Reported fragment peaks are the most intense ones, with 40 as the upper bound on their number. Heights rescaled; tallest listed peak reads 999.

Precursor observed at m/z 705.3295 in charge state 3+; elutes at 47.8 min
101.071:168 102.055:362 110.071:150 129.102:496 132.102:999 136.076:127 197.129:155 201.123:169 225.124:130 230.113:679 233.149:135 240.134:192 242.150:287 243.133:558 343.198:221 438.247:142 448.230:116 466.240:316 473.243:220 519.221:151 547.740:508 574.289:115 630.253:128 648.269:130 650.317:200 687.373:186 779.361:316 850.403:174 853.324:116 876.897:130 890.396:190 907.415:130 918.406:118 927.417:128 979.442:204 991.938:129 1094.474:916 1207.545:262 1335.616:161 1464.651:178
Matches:
* IQSHPESAEDLQEKC[+57.0215]TEL (confidence 99%)
Modified residues: carbamidomethylation on C15 | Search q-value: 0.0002 | Protein match: Spectrin alpha chain, non-erythrocytic 1 (SPTAN1, Q13813) | Protein positions: 1300-1317 | Organism: Homo sapiens | Observed mass: 2112.967 Da
Identified fragments: 132.102 [y1] | 650.317 [y5] | 907.415 [y7] | 242.150 [b2] | 466.240 [b4] | 779.361 [b7] | 850.403 [b8] | 979.442 [b9] | 1094.474 [b10] | 547.740 [b10++] | 1207.545 [b11] | 1335.616 [b12] | 1464.651 [b13] | 876.897 [b15++] | 927.417 [b16++] | 991.938 [b17++] | 243.133 [y2-H2O] | 890.396 [y7-NH3] | 225.124 [b2-NH3] | 448.230 [b4-H2O] | 918.406 [b16-H2O++] | 438.247 [a4] | 519.221 [int(EKC[+57.0215]T)] | 101.071 [imm. Q] | 102.055 [imm. E] | 110.071 [imm. H]

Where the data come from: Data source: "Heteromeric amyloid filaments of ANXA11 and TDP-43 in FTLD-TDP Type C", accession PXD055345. Sample origin: Homo sapiens. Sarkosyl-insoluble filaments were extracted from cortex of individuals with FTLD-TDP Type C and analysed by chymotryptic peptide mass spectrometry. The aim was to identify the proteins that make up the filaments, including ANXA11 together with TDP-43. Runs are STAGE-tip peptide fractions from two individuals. Recorded for this sample: material: prefrontal cortex, sarkosyl-insoluble filament extract; clinical group: FTLD-TDP type C; extract: sarkosyl-insoluble, chymotrypsin digest; fraction: 1. Cleavage enzyme: chymotrypsin. Recorded with HCD fragmentation (instrument: Q Exactive Plus).